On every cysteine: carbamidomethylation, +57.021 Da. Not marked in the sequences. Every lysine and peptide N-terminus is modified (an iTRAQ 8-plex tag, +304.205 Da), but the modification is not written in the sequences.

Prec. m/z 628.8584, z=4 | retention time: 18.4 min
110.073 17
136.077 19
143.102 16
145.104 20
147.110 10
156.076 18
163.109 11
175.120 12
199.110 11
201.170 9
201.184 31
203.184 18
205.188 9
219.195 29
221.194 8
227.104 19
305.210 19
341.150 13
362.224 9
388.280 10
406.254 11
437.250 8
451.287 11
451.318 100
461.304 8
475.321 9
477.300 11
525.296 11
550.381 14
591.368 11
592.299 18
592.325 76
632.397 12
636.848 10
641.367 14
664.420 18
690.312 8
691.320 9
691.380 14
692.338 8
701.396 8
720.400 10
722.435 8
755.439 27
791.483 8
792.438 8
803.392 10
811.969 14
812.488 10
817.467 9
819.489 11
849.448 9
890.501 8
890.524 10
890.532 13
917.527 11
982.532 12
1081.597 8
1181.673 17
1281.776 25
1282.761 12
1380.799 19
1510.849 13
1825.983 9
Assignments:
| m/z | ion |
|---|---|
| 451.318 | y1 |
| 592.325 | b3 |
| 755.439 | b9²⁺ |
| 1281.776 | b7 |
| 305.210 | cleaved tag |
| 1380.799 | b8 |
| 664.420 | y3 |
| 811.969 | b10²⁺ |
| 691.380 | b4 |
| 641.367 | b7²⁺ |
| 550.381 | y2 |
| 632.397 | b7-H2O²⁺ |
| 1282.761 | b7 isotope |
| 477.300 | b2 |
| 591.368 | internal-TGK |
| 406.254 | b1 |
| 890.524 | y5 |
| 849.448 | b6 |
| 437.250 | y5-NH3²⁺ |
| 792.438 | b5 |
Candidate sequences:
- TADVTGKVELPENVK (confidence 0.99)
Modifications: only the fixed ones
Monoisotopic mass: 2511.4676 Da
Matched intensity: 44%
Species: Arachis hypogaea
Measured neutral mass: 2511.404 Da

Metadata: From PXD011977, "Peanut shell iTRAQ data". The sample was sourced from Arachis hypogaea. Sample conditions: run type: fraction series; material: shell; extract: high-pH reversed-phase peptide fraction; itraq channels: mixed treatment conditions. Cleaved with trypsin. Instrument used: TripleTOF 5600.